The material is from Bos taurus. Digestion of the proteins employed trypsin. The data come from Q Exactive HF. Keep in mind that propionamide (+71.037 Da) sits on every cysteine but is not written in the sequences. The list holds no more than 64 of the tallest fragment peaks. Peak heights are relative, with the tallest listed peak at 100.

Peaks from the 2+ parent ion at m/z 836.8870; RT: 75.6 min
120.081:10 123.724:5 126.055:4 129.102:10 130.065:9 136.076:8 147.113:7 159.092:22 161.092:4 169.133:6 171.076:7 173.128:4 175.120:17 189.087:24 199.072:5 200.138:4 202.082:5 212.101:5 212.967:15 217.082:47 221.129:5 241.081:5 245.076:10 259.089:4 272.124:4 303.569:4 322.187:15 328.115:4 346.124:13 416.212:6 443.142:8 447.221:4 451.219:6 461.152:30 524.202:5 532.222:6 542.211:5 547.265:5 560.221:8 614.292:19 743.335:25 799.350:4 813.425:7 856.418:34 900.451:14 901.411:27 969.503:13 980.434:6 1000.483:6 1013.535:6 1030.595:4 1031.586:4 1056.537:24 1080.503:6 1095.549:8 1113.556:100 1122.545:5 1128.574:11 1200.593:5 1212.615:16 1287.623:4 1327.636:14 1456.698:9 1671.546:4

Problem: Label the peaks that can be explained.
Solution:
- 120.081: immonium F
- 136.076: immonium Y
- 175.120: y1
- 189.087: a2
- 199.072: b2-18
- 217.082: b2
- 245.076: int. ED
- 272.124: int. DVG
- 322.187: y2
- 328.115: b3-18
- 346.124: b3
- 443.142: b4-18
- 461.152: b4
- 532.222: a5
- 542.211: b5-18
- 560.221: b5
- 614.292: y4
- 743.335: y5
- 799.350: b8-18
- 856.418: y6
- 969.503: y7
- 1056.537: y8
- 1095.549: y9-18
- 1113.556: y9
- 1212.615: y10
- 1456.698: y12

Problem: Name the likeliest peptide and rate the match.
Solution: SEEDVGSLIEYEFR (99%)

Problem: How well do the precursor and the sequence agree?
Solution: Computed m/z 836.8887, giving -2.0 ppm error.

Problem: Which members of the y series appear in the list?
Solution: y1, y2, y4, y5, y6, y7, y8, y9, y10 and y12.

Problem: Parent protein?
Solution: Integrin alpha-6 (ITGA6, E1BFQ6), residues 861 to 874.

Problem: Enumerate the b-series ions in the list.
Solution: b2, b3, b4 and b5.